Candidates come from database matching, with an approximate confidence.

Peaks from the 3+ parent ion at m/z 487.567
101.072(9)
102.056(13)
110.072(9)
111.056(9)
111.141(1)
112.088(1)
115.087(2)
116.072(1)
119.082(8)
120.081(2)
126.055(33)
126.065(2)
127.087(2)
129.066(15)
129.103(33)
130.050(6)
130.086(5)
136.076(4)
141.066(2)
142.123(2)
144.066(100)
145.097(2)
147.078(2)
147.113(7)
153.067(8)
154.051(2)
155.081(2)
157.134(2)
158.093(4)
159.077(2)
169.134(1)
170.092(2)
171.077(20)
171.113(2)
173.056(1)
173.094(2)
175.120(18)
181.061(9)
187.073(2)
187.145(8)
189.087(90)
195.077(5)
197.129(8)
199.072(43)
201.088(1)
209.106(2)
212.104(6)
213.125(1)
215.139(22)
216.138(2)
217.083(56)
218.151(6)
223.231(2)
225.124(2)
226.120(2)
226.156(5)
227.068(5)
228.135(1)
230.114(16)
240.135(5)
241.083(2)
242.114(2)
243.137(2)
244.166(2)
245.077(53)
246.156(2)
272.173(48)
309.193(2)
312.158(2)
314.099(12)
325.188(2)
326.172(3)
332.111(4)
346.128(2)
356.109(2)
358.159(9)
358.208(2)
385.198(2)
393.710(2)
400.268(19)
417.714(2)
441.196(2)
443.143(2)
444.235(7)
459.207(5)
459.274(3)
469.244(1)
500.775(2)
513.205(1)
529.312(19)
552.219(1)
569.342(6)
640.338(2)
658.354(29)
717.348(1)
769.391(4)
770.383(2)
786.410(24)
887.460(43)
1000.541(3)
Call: DTDEITQEEKPR [very high, 99%]
Modified residues: none
Theoretical neutral mass: 1459.6791 Da
Bond coverage: 10 of 11
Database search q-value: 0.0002
Organism: Sordaria macrospora
Precursor neutral mass: 1459.679 Da
Ions assigned: 189.09 (a2) | 217.08 (b2) | 245.08 (internal DE) | 272.17 (y2) | 887.46 (y7) | 199.07 (b2-H2O) | 658.35 (y5) | 786.41 (y6) | 215.14 (internal IT) | 400.27 (y3) | 529.31 (y4) | 175.12 (y1) | 230.11 (internal TQ) | 102.06 (immonium E) | 314.10 (b3-H2O) | 358.16 (internal DEI) | 101.07 (immonium Q) | 197.13 (internal IT-H2O) | 187.15 (internal IT-CO) | 444.24 (y7++) | 212.10 (internal TQ-H2O) | 226.16 (internal KP) | 227.07 (internal DE-H2O) | 459.21 (internal TDEI) | 769.39 (y6-NH3) | 158.09 (y1-NH3) | 332.11 (b3) | 1000.54 (y8) | 225.12 (internal EI-H2O) | 640.34 (y5-H2O) | 500.78 (y8++) | 385.20 (y6-NH3++) | 346.13 (internal TDE) | 443.14 (b4-H2O) | 243.14 (internal EI) | 393.71 (y6++) | 112.09 (immonium R-NH3)

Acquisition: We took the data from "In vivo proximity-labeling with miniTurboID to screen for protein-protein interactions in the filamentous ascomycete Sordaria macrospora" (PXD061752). The sample was prepared from Sordaria macrospora. Recorded for this sample: material: mycelium, biotin affinity-enriched proteins; medium: Biomalt maize medium. Digested with trypsin. Spectra from Q Exactive HF. Peaks come from MaxQuant's processed lists, in which most multiply charged fragments are given as 1+.